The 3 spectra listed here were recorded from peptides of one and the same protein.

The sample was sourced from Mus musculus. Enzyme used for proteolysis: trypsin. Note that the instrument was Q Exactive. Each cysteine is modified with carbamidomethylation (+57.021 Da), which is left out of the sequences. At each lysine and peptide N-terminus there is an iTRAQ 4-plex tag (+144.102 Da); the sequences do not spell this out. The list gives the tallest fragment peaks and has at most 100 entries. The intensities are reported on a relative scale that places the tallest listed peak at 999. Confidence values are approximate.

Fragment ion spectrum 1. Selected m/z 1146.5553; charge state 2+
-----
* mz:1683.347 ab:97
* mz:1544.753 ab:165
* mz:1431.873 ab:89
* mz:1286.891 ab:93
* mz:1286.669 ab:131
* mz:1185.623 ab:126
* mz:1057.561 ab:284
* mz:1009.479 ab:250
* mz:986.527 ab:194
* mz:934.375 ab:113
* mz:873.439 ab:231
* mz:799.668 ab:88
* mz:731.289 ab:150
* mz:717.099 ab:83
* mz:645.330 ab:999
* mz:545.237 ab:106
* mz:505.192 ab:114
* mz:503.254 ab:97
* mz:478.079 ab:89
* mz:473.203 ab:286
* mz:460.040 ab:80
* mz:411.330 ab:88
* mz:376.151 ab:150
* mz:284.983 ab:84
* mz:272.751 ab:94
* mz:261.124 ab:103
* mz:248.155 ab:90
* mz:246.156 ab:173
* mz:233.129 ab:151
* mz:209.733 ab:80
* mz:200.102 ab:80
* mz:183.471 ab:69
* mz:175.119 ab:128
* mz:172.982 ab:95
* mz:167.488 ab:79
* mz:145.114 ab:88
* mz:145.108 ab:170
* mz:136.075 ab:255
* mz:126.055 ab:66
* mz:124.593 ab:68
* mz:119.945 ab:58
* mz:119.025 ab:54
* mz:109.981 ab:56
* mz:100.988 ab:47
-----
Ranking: {"MPPYDEETQAIIDAAQEAR": 0.99}
Labelled peaks: imm Y (136.075); cleaved tag (145.108); y_1 (175.119); QA internal (200.102); PY-CO internal (233.129); y_2 (246.156); a_1 (248.155); PY internal (261.124); PYD internal (376.151); PPYD internal (473.203); y_4 (503.254); PYDE internal (505.192); y_6 (645.330); PPYDEE internal (731.289); y_8 (873.439); y_9 (986.527); y_10 (1057.561); y_11 (1185.623); y_12 (1286.669); y_14 (1544.753)

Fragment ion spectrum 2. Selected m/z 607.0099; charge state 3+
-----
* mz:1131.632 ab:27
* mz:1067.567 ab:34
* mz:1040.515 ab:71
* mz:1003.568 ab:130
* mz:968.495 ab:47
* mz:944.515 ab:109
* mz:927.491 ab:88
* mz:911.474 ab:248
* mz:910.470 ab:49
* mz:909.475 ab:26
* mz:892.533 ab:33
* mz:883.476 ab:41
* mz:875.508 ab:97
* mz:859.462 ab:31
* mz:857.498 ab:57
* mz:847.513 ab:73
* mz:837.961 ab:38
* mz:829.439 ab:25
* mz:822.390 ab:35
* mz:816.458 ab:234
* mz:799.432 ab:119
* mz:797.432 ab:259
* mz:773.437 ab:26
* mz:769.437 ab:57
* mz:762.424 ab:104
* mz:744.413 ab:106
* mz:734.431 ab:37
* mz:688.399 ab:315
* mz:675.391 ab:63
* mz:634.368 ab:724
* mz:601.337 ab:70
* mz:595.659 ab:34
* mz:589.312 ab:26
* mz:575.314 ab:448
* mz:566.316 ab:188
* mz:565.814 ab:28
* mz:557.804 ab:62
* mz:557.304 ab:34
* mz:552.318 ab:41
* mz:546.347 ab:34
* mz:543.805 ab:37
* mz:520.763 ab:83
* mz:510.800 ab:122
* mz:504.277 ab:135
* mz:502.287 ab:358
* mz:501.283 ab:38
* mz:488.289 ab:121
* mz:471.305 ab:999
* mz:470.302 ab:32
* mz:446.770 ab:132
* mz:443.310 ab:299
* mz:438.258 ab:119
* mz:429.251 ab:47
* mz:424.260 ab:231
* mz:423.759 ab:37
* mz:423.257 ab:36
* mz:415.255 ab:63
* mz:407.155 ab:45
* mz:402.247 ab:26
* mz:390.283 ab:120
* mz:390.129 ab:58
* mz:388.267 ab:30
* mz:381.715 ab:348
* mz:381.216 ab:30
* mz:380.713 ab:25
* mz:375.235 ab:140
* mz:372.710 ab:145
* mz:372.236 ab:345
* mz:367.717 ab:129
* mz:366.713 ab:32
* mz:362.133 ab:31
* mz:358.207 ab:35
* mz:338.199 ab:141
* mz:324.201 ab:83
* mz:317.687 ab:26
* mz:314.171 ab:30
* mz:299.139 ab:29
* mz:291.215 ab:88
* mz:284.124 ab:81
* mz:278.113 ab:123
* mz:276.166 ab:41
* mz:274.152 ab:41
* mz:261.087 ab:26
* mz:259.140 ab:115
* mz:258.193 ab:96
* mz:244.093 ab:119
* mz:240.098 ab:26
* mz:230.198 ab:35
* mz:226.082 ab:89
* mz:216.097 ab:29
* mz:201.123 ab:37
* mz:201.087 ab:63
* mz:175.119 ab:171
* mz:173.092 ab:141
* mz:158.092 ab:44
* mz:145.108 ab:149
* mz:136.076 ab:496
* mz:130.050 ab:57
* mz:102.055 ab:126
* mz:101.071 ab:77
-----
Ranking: {"EKESLQQLAEVTR": 0.99}
Labelled peaks: imm Q (101.071); imm E (102.055); cleaved tag (145.108); y_1-NH3 (158.092); y_1 (175.119); y_2-NH3 (259.140); b_1 (274.152); y_2 (276.166); LAE internal (314.171); b_3++ (338.199); y_3-NH3 (358.207); b_4-H2O++ (372.710); y_3 (375.235); b_4++ (381.715); b_5-H2O++ (429.251); b_5++ (438.258); b_6++ (502.287); y_4 (504.277); b_2 (546.347); y_5-H2O (557.304); b_7-NH3++ (557.804); b_7++ (566.316); y_5 (575.314); prec-NH3+++ (601.337); b_3 (675.391); y_6 (688.399); a_4 (734.431); b_4-H2O (744.413); b_4 (762.424); y_12++ (773.437); y_7-NH3 (799.432); y_7 (816.458); a_5 (847.513); b_5-H2O (857.498); b_5 (875.508); y_8-NH3 (927.491); y_8 (944.515); b_6 (1003.568); b_7 (1131.632)

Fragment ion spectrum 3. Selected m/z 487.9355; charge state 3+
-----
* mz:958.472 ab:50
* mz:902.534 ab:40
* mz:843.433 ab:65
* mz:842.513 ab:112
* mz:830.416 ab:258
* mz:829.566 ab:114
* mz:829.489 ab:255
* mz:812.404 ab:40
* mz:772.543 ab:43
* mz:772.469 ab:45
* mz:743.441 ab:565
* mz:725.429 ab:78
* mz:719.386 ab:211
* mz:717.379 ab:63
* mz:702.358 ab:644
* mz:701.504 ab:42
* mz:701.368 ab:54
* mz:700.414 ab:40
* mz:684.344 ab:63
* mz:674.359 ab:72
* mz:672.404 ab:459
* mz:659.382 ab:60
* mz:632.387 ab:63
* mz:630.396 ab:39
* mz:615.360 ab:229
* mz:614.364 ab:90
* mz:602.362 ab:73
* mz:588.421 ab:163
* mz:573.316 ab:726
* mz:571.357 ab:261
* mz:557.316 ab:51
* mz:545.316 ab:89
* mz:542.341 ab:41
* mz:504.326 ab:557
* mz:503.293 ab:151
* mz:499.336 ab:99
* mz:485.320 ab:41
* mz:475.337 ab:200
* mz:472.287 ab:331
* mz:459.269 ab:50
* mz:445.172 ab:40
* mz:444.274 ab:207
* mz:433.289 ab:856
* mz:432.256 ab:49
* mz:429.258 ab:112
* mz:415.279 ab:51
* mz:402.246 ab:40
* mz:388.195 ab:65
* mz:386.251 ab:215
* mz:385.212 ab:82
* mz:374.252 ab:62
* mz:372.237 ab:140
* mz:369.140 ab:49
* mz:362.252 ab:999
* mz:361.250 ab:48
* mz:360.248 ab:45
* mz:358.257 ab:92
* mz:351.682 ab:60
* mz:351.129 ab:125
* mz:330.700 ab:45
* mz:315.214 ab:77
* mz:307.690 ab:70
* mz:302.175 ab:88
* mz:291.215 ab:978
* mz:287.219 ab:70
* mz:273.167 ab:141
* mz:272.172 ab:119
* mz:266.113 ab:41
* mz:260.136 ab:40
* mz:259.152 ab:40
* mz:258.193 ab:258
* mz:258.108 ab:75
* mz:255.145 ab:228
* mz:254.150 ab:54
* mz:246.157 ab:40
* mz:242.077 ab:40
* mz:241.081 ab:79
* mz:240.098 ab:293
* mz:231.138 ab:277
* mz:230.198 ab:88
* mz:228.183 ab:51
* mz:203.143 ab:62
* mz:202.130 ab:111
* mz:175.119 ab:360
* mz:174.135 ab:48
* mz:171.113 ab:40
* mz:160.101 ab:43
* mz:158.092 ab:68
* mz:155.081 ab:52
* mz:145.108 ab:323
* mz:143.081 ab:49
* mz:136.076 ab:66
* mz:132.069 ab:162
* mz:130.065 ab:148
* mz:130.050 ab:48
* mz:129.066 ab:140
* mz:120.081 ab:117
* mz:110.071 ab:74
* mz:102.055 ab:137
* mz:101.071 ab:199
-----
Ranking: {"LWEEQQAAAK": 0.99}
Labelled peaks: imm Q (101.071); imm E (102.055); cleaved tag (145.108); a_1 (230.198); b_1 (258.193); y_1 (291.215); y_2 (362.252); y_3-H2O (415.279); y_3 (433.289); b_2 (444.274); WEE internal (445.172); y_4 (504.326); a_3 (545.316); b_3 (573.316); y_5-NH3 (615.360); y_5 (632.387); a_4 (674.359); b_4-H2O (684.344); b_4 (702.358); b_5-H2O (812.404); b_5 (830.416); b_6 (958.472)

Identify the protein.
Glucosidase 2 subunit beta (Prkcsh, O08795).

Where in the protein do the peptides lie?
EKESLQQLAEVTR (123-135), LWEEQQAAAK (197-206), MPPYDEETQAIIDAAQEAR (349-367).

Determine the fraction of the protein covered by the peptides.
They cover 42 of 521 residues (8%).